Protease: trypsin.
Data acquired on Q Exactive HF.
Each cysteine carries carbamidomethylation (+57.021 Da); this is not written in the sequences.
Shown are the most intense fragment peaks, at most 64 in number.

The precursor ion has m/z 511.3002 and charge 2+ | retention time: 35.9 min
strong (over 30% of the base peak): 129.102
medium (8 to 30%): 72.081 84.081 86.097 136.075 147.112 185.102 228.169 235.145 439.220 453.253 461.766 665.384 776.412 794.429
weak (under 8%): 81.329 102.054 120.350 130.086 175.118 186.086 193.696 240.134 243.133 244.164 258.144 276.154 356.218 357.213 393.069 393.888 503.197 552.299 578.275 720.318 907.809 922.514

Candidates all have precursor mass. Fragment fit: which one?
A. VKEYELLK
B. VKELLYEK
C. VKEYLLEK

Option B, VKELLYEK. The b and y ion matches total 7 for A, 10 for B and 8 for C.

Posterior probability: 99%
Fragment assignments: 129.10 (y1-H2O), 794.43 (y6), 84.08 (Imm-K-NH3), 72.08 (Imm-V), 461.77 (y7++), 86.10 (Imm-L/I), 136.08 (Imm-Y), 147.11 (y1), 453.25 (y7-NH3++), 439.22 (y3), 665.38 (y5), 776.41 (y6-H2O), 228.17 (b2), 258.14 (y2-H2O), 130.09 (y1-NH3), 922.51 (y7), 276.15 (y2), 356.22 (internal ELL), 552.30 (y4), 357.21 (b3), 243.13 (internal EL), 102.05 (Imm-E)